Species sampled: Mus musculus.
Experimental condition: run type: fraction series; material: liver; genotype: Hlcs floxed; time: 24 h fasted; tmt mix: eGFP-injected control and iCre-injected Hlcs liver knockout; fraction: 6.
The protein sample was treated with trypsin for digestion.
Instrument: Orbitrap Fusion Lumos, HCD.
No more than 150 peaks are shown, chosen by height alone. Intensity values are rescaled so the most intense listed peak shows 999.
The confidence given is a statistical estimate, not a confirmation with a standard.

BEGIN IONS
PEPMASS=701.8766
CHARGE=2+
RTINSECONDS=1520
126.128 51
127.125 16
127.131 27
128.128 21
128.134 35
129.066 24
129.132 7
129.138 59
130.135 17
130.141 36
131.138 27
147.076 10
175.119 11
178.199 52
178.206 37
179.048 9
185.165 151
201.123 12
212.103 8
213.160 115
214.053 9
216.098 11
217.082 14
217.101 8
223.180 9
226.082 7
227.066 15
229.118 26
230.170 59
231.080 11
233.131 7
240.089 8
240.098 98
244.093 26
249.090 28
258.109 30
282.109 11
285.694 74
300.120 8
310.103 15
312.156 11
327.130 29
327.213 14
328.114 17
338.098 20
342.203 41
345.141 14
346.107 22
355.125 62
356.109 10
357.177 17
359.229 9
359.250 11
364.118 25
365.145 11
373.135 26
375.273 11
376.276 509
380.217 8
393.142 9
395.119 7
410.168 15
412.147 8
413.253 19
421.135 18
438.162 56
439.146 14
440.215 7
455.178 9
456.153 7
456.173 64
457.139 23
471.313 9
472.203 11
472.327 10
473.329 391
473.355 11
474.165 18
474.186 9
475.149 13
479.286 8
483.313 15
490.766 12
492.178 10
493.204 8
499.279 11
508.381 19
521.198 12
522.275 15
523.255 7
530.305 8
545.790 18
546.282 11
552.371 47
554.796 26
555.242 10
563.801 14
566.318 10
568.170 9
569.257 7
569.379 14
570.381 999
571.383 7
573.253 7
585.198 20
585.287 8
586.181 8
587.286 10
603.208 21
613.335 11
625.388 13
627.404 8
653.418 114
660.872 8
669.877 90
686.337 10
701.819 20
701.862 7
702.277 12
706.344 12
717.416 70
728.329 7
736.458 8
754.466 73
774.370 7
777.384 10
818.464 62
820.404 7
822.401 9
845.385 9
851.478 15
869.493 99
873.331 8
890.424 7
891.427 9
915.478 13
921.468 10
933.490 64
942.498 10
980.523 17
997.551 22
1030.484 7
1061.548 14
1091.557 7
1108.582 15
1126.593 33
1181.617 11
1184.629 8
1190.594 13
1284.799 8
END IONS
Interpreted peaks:
y1+ 376.28
y2+ 473.33
y3+ 570.38
y4+ 717.42
y5+ 818.46
y6+ 933.49
y7+ 1061.55
y8+ 1190.59
b2+ 213.16
b3+ 342.20
b5+ 585.29
b6+ 686.34
y1-NH3+ 359.25
y3-H2O+ 552.37
y4-CH4SO+ 653.42
y5-CH4SO+ 754.47
y6-CH4SO+ 869.49
y6-H2O+ 915.48
y7-CH4SO+ 997.55
y7-H2O++ 522.28
y8-CH4SO+ 1126.59
y8-NH3++ 587.29
a2+ 185.17
precursor-CH4SO++ 669.88
int VE-CO 201.12
int QD-CO 216.10
int DT 217.08
int VE 229.12
int TM[Oxidation]-H2O 231.08
int EQ-H2O 240.10
int QD 244.09
int TM[Oxidation] 249.09
int EQ 258.11
int QDT-H2O 327.13
int QDT 345.14
int DTM[Oxidation]-H2O 346.11
int EQD-H2O 355.13
int VEQ 357.18
int DTM[Oxidation] 364.12
int EQD 373.14
int VEQD 472.20
int EQDT 474.19
int QDTM[Oxidation] 492.18
whole tag 230.17
tag reporter 126.13
tag reporter 127.13
tag reporter 127.13
tag reporter 128.13
tag reporter 128.13
tag reporter 129.13
tag reporter 129.14
tag reporter 130.14
tag reporter 130.14
tag reporter 131.14
y3+ isotope 571.38
Leading candidate: IVEQDTM[Oxidation]PPK[TMT6plex] [0.99]
Molecular formula: C58[13C]4H104N13[15N]O20S | Theoretical neutral mass: 1401.7377 Da | Error: +0.7 ppm | Explained intensity: 75% | Stretches of unproven order: I1-V2